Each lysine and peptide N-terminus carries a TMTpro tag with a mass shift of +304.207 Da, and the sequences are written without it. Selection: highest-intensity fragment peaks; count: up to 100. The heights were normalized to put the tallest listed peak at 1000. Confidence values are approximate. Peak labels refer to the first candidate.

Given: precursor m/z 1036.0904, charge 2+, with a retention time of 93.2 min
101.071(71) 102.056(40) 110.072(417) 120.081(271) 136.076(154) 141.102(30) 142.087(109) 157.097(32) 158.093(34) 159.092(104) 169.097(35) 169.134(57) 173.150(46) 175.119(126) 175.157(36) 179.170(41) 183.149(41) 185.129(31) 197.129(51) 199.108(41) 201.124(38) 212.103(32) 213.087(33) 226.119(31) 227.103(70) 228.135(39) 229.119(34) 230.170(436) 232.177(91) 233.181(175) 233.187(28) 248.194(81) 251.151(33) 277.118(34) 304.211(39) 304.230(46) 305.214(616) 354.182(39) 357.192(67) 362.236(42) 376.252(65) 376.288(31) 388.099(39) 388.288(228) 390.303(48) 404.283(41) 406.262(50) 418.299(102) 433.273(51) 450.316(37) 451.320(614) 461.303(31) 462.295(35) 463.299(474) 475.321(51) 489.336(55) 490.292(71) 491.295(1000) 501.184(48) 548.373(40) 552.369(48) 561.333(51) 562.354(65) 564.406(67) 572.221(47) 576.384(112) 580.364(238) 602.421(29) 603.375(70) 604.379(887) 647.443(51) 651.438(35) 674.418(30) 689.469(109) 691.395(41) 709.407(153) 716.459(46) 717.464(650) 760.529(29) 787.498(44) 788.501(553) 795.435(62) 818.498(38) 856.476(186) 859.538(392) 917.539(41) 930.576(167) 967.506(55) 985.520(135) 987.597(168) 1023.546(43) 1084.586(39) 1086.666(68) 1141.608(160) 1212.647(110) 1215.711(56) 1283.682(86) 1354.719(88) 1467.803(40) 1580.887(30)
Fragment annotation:
ion	m/z
imm E	102.056
imm F	120.081
internal GV	157.097
imm W	159.092
internal LA	185.129
internal VE-CO	201.124
internal AGV	228.135
internal VE	229.119
internal EF	277.118
whole tag	305.214
y1	451.320
a1	463.299
b1	491.295
y2-H2O	562.354
a2	576.384
y2	580.364
b2	604.379
a3	689.469
y3-H2O	691.395
y3	709.407
b3	717.464
b4	788.501
y4	856.476
b5	859.538
b6	930.576
y5-H2O	967.506
y5	985.520
b7	987.597
y6	1084.586
b8	1086.666
y7	1141.608
y8	1212.647
b9	1215.711
y9	1283.682
y10	1354.719
y11	1467.803
y12	1580.887
Possible identities:
1. WLLAAAGVEFEEK [0.99]
Modified residues: only the fixed ones; Theoretical neutral mass: 2070.1647 Da; Share of listed intensity explained: 65%; Bonds covered: 12 of 12; Observed mass: 2070.166 Da; Order not shown by the fragments: none

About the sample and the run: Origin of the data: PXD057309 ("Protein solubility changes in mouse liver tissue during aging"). The sample analysed here came from Mus musculus. Experimental condition: run type: fraction series; material: liver; fraction: 15. Peptides were produced with trypsin as the protease. The instrument in this experiment was Orbitrap Exploris 480; ions were fragmented by HCD.